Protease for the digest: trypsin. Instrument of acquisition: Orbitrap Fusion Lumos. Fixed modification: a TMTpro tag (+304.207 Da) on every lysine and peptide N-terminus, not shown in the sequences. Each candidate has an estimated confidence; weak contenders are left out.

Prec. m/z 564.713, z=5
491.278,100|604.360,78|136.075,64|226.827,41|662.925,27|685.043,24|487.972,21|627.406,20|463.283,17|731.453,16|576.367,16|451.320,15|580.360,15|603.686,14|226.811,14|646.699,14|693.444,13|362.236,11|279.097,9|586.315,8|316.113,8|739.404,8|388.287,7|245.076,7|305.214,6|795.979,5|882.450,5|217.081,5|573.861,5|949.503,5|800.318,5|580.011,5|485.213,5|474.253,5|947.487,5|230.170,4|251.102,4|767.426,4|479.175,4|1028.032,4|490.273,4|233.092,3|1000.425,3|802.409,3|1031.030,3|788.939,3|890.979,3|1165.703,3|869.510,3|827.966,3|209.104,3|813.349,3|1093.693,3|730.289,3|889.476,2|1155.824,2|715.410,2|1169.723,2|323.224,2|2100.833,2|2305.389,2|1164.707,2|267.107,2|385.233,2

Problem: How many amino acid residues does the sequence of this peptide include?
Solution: Peptide length = 16 residues.

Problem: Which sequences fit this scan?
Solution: GEIYDEAFEHAQKLEK (confidence 0.99)

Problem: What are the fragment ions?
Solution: Y immonium = 136.075; internal HA = 209.104; internal DE-CO = 217.081; internal DE = 245.076; internal YD-CO = 251.102; internal EH = 267.107; internal YD = 279.097; cleaved tag = 305.214; internal DEA = 316.113; b1+ = 362.236; y1+ = 451.320; a2+ = 463.283; internal YDEA = 479.175; internal AFEH = 485.213; y7+++ = 487.972; b2+ = 491.278; a3+ = 576.367; y9+++ = 580.011; y2+ = 580.360; y10+++ = 603.686; b3+ = 604.360; y5++ = 627.406; y11+++ = 646.699; y6++ = 662.925; y12+++ = 685.043; y3+ = 693.444; y7++ = 731.453; y13+++ = 739.404; b4+ = 767.426; y8++ = 795.979; y9++ = 869.510; b5+ = 882.450

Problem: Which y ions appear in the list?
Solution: y1, y2, y3, y5, y6, y7, y8, y9, y10, y11, y12 and y13.